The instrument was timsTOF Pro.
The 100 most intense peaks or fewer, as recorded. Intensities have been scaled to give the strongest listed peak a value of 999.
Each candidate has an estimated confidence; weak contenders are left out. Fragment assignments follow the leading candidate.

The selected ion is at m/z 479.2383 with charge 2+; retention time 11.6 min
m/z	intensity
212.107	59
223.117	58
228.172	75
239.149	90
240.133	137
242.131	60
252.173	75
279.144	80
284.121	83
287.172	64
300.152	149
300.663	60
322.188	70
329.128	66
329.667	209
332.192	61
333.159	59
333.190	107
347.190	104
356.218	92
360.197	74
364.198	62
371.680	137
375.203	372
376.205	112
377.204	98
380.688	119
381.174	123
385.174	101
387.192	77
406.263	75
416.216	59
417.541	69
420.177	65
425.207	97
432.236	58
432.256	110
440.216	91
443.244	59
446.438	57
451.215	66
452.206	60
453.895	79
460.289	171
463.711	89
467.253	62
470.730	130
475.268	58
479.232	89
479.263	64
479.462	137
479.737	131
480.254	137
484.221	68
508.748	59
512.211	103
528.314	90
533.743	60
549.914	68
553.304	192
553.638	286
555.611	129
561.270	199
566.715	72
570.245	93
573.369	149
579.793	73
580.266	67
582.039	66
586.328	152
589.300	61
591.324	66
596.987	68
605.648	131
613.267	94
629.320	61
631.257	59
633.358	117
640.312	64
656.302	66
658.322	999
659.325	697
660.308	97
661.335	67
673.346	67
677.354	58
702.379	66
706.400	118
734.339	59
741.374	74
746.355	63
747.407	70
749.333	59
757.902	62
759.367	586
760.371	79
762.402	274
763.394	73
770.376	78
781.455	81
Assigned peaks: 375.203 y3 +PMK; 561.270 y5 +GE; 658.322 y6 +P; 329.667 y6^2; 759.367 y7 +T; 300.152 b3 +TPT; 640.312 y6-H2O; 741.374 y7-H2O; 371.680 y7-NH3^2; 470.730 precursor-NH3^2; 284.121 internal PGE; 381.174 internal PGEP; 376.205 y3 M+1; 659.325 y6 M+1; 760.371 y7 M+1
Candidate: TPTPGEPMK
Confidence in the match: 0.99
Alternative assignments: none found
Calculated monoisotopic mass: 956.4637 Da
Precursor mass error: -1.7 ppm
Organism: Cicer arietinum
Residues the ladder does not order: T1-P2, G5-E6, P7-K9